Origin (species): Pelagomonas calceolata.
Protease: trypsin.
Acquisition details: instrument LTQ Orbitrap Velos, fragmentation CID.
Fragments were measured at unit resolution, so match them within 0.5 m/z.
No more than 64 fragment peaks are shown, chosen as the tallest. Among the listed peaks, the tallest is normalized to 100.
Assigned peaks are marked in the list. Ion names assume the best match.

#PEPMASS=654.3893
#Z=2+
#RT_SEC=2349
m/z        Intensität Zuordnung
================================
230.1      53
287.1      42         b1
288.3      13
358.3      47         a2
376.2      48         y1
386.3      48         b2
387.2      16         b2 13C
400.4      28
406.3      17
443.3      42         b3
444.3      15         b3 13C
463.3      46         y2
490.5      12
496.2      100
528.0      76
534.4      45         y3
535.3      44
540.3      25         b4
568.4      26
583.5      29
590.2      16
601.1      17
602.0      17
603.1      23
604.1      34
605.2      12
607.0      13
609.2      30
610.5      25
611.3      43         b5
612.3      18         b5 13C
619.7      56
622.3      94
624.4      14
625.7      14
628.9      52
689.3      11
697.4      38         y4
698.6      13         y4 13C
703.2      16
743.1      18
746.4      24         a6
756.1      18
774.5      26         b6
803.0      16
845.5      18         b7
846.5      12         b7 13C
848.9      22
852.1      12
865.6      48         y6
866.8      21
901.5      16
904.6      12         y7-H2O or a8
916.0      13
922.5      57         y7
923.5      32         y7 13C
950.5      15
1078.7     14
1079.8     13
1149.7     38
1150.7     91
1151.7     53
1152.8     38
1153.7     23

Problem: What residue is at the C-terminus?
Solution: Residue: lysine (K).

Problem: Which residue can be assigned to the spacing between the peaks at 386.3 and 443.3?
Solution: Subtraction gives 57.0, which matches the residue mass of glycine (G) (57.0).

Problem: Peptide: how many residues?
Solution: The peptide is 9 residues long.

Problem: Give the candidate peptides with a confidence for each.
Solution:
1. (tmt)-GVGPAYASK(tmt) | near certain

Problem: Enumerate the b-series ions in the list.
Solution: b1, b2, b3, b4, b5, b6 and b7.

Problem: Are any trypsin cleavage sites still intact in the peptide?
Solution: No missed sites.

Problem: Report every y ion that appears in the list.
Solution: y1, y2, y3, y4, y6 and y7.

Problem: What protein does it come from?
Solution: Adenylosuccinate synthetase (PCAL00307_LOCUS18218, A0A7S4EBX7), residues 195 to 203; number of other genes with the same peptide: 1.